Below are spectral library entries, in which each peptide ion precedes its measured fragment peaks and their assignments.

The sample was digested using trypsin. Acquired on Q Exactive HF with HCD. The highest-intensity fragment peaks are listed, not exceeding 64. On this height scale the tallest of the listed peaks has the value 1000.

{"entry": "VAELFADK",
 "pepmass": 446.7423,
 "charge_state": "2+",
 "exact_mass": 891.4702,
 "peak_mz": [101.071, 102.055, 110.071, 120.081, 129.102, 130.065, 130.086, 136.075, 141.102, 143.117, 144.047, 147.112, 149.023, 149.044, 159.091, 166.086, 167.055, 167.092, 171.112, 173.091, 173.128, 175.086, 175.118, 177.102, 185.164, 197.128, 199.181, 201.086, 201.122, 204.134, 208.009, 215.138, 219.112, 219.148, 235.107, 235.144, 244.165, 248.160, 258.144, 262.138, 263.102, 288.202, 310.175, 314.169, 333.175, 334.137, 345.178, 359.027, 360.028, 361.025, 398.247, 419.225, 480.242, 532.308, 593.328, 599.354, 627.352, 631.376, 646.332, 698.424, 712.430, 722.374, 779.433, 793.403],
 "height": [75, 112, 207, 1000, 448, 55, 196, 443, 87, 218, 76, 299, 63, 29, 75, 64, 86, 90, 144, 33, 94, 58, 194, 101, 120, 31, 106, 53, 63, 62, 52, 113, 51, 81, 488, 59, 118, 69, 76, 138, 202, 115, 50, 52, 107, 56, 42, 144, 322, 247, 57, 153, 101, 192, 30, 55, 85, 165, 31, 58, 74, 67, 61, 95],
 "ann": ["", "imm. E", "", "imm. F", "y1-H2O", "", "y1-NH3", "", "", "a2", "", "y1", "", "", "", "", "", "", "b2", "", "", "", "", "", "", "", "", "", "", "", "", "", "", "", "", "", "", "", "", "y2", "", "", "", "internal-AEL", "y3", "internal-FAD", "", "", "", "", "", "", "y4", "", "y5", "", "", "", "", "", "", "y6", "", "y7"]}
Probability: 99%

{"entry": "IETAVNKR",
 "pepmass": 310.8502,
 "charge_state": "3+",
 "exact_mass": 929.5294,
 "peak_mz": [101.072, 102.056, 105.067, 110.072, 112.088, 116.082, 120.081, 129.066, 129.103, 130.087, 136.076, 138.067, 140.071, 143.118, 145.097, 147.077, 147.113, 155.093, 156.077, 158.093, 166.061, 167.082, 168.103, 171.077, 171.113, 173.092, 173.129, 175.072, 175.120, 181.062, 185.092, 191.115, 195.075, 198.089, 203.103, 213.087, 215.139, 216.098, 223.155, 226.109, 232.141, 234.124, 237.137, 239.115, 240.135, 251.151, 252.110, 258.144, 258.667, 267.110, 275.127, 294.186, 303.214, 306.120, 328.174, 400.229, 409.223, 411.247, 417.259, 427.243, 516.328, 524.331, 587.364, 627.358],
 "height": [94, 184, 110, 1000, 52, 49, 60, 85, 227, 133, 47, 22, 70, 56, 71, 105, 112, 32, 36, 29, 47, 33, 66, 42, 28, 31, 75, 38, 252, 26, 48, 111, 42, 39, 37, 36, 42, 43, 25, 48, 24, 33, 33, 42, 23, 52, 35, 45, 23, 43, 24, 46, 29, 24, 65, 63, 27, 54, 85, 85, 83, 34, 61, 45],
 "ann": ["", "imm. E", "", "", "imm. R-NH3", "", "", "", "", "", "", "", "", "", "", "", "", "", "", "y1-NH3", "", "", "", "", "", "", "", "", "y1", "", "", "", "", "", "", "", "a2", "", "", "", "", "", "", "", "", "", "", "", "y4^2+", "", "", "y5^2+", "y2", "", "", "y3-NH3", "", "", "y3", "", "y4", "", "y5", ""]}
Probability: 99%

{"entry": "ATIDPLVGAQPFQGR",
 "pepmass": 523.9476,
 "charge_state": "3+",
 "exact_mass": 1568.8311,
 "peak_mz": [100.076, 101.072, 102.056, 110.061, 110.072, 115.087, 116.071, 120.081, 127.087, 129.066, 129.103, 130.087, 136.076, 141.103, 143.118, 145.098, 146.093, 147.114, 155.082, 157.098, 158.093, 159.092, 159.113, 171.113, 173.093, 173.129, 175.120, 183.150, 187.144, 197.129, 200.104, 201.124, 211.145, 213.087, 215.140, 217.135, 229.118, 232.142, 245.129, 268.167, 276.136, 302.664, 310.213, 326.176, 343.171, 355.708, 357.689, 360.199, 384.218, 401.207, 424.725, 425.234, 498.255, 507.269, 587.297, 604.322, 611.346, 715.353, 732.381, 749.412, 767.434, 843.412, 860.437, 959.510],
 "height": [96, 562, 89, 41, 233, 50, 42, 355, 47, 274, 246, 60, 217, 53, 109, 214, 59, 82, 50, 60, 84, 136, 43, 40, 260, 58, 141, 289, 56, 62, 55, 58, 295, 70, 50, 110, 46, 119, 62, 59, 41, 202, 120, 158, 60, 60, 93, 137, 50, 98, 43, 42, 48, 151, 75, 1000, 121, 85, 62, 48, 58, 54, 191, 95],
 "ann": ["", "imm. Q", "", "", "", "", "", "imm. F", "", "internal-GA", "internal-VG-CO", "", "", "", "", "a2", "", "", "b2-H2O", "internal-VG", "y1-NH3", "", "", "", "b2", "", "y1", "internal-PL-CO", "internal-TI-CO", "internal-TI-H2O", "internal-AQ", "internal-ID-CO", "internal-PL", "internal-DP", "internal-TI", "internal-PF-CO", "internal-ID", "y2", "internal-PF", "b3-H2O", "internal-FQ", "y5^2+", "internal-PLV", "", "y3-NH3", "", "", "y3", "", "b4", "", "", "b5", "y4", "y5-NH3", "y5", "b6", "y6-NH3", "y6", "b8-H2O", "b8", "y8-NH3", "y8", "y9"]}
Probability: 90%

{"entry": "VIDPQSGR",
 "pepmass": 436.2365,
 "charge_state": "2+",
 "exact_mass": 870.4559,
 "peak_mz": [101.071, 102.055, 110.072, 112.087, 115.087, 116.071, 120.081, 129.066, 129.102, 130.050, 130.086, 136.076, 141.066, 141.102, 143.082, 143.118, 147.113, 156.077, 157.134, 158.092, 159.077, 167.092, 171.113, 171.149, 175.119, 185.129, 185.165, 187.143, 197.129, 199.180, 202.083, 204.134, 213.160, 215.139, 226.118, 232.139, 233.130, 243.133, 244.166, 251.143, 261.125, 264.132, 272.646, 275.171, 288.203, 319.172, 328.187, 328.223, 329.226, 371.240, 430.206, 447.229, 475.253, 484.255, 501.278, 527.261, 544.284, 557.303, 583.245, 588.333, 659.312, 674.342, 759.383, 772.400],
 "height": [94, 67, 175, 50, 47, 52, 54, 28, 423, 20, 72, 92, 47, 27, 45, 117, 110, 20, 133, 101, 22, 28, 24, 57, 370, 88, 442, 25, 43, 25, 22, 44, 72, 134, 45, 22, 23, 46, 24, 56, 19, 22, 136, 29, 95, 55, 21, 49, 122, 168, 22, 52, 64, 21, 391, 24, 1000, 23, 27, 23, 246, 53, 25, 25],
 "ann": ["imm. Q", "", "", "imm. R-NH3", "", "", "", "", "", "", "", "", "", "", "", "", "", "", "", "y1-NH3", "", "", "", "", "y1", "", "a2", "", "", "", "", "", "b2", "", "internal-PQ", "y2", "", "", "", "", "", "y5-NH3^2+", "y5^2+", "", "", "y3", "b3", "", "", "", "y4-NH3", "y4", "", "", "", "y5-NH3", "y5", "", "", "", "y6", "", "", "y7"]}
Probability: 99%